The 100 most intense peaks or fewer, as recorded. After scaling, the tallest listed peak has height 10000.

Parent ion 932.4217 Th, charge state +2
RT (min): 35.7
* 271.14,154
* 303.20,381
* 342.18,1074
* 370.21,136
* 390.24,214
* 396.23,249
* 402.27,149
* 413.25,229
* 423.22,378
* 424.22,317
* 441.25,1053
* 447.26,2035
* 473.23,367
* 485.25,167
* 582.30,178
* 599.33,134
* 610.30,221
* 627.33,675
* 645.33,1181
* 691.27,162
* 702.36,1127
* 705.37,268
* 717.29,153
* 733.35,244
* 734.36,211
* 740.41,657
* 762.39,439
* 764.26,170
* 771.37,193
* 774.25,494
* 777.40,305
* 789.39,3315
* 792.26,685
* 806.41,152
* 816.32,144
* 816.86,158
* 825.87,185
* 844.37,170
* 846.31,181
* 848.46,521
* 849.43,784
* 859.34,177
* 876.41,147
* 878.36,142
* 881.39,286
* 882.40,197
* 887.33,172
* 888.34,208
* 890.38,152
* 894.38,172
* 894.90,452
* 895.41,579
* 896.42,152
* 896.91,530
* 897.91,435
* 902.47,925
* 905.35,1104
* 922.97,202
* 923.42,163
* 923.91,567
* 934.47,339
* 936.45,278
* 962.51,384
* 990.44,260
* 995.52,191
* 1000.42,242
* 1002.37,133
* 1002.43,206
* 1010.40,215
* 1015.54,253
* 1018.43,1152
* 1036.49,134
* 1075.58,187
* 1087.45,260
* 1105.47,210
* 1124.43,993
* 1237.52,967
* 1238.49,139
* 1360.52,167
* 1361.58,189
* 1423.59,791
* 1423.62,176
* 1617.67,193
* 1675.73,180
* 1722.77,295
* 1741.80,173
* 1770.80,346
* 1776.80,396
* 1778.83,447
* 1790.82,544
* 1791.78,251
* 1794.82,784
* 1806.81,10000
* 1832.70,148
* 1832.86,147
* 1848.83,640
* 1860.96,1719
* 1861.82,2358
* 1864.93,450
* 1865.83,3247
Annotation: 342.18 [b4]; 441.25 [b5]; 1124.43 [y10]; 1237.52 [y11]; 1423.59 [y12]; 627.33 [b6]; 740.41 [b7]; 923.91 [precursor-17^2+]; 896.91 [y16^2+]; 303.20 [y3]; 413.25 [a5]; 610.30 [b6-17]; 825.87 [y14^2+]; 894.38 [y8]; 923.42 [precursor-18^2+]; 816.86 [y14-18^2+]; 402.27 [y4]; 599.33 [a6]
Proposed peptide: AAAQVWLDDC[Carbamidomethyl]GDC[Carbamidomethyl]VGVK (very strong)
Chemical formula: C78H122N22O27S2; Share of listed intensity explained: 16%; Precursor neutral mass: 1862.829 Da; Residues whose order the peaks leave open: C10-C13, G15-K17

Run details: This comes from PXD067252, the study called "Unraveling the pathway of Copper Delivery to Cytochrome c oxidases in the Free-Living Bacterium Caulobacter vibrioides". Sample organism: Caulobacter vibrioides NA1000. Recorded for this sample: strain: NA1000; material: whole cells. Digestion of the proteins employed trypsin. The instrument was timsTOF Pro.